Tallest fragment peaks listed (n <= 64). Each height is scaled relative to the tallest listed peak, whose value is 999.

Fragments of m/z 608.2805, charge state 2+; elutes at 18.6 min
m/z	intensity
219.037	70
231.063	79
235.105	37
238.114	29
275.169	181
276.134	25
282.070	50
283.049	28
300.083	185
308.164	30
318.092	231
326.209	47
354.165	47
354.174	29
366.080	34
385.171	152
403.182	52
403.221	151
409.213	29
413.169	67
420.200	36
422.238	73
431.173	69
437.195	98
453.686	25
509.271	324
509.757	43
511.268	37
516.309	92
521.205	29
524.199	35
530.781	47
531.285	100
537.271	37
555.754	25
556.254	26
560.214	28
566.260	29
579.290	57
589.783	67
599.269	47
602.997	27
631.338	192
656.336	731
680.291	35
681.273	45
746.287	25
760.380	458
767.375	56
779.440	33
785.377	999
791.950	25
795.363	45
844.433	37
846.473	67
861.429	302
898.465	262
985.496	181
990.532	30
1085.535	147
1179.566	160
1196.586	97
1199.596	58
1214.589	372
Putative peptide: DDSLEFSFGAK
Conf.: firm
PTMs: none
Share of listed intensity explained: 50%
Bonds covered: 7 of 10
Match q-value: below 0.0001
Protein match: Beta-hexosaminidase Amuc_2136 (Amuc_2136, B2UPR7)
Location: 666-676
Species: Akkermansia muciniphila
Residues whose order the peaks leave open: G9-K11
Fragment matches: b2 (231.063) | int. FS (235.105) | y3 (275.169) | int. FGA (276.134) | b3-H2O (300.083) | b3 (318.092) | a4 (403.182) | b4-H2O (413.169) | y4 (422.238) | b4 (431.173) | y5 (509.271) | b5 (560.214) | parent-H2O++ (599.269) | y6 (656.336) | y7-H2O (767.375) | y7 (785.377) | y8 (898.465) | y9 (985.496)

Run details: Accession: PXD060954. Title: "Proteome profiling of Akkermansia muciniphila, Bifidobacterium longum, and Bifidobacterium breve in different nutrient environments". The specimen is from Akkermansia muciniphila ATCC BAA-835. Sample details: strain: ATCC BAA-835; treatment: monoculture; medium: BHI base medium; material: cell pellet; time: 24 h. For digestion, trypsin was used. Instrument for these spectra: timsTOF Pro.